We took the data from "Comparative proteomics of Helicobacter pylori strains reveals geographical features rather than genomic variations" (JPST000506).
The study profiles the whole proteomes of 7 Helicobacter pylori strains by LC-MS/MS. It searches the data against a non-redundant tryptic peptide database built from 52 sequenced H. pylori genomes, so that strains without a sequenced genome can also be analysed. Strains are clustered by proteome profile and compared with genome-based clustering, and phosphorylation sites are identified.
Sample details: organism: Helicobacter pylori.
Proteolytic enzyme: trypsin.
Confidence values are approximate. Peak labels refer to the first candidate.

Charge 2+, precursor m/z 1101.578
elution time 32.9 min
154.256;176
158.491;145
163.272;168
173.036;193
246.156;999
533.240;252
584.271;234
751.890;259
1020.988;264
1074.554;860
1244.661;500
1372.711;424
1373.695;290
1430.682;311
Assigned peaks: 246.156 [y2 +AR], 1074.554 [y10], 1244.661 [y12 +GL], 1372.711 [y13 +Q], 1373.695 [y13 M+1]
Leading candidate: LQEQAFLQGLSTNAQVIDAR
Reliability: 0.90
Also possible: none close
PTMs: none
Theoretical neutral mass: 2201.1440 Da
Explained intensity: 61%
Cleavages seen: 4 of 19
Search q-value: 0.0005
Residues whose order the peaks leave open: L1-L7, G9-L10, S11-D18, A19-R20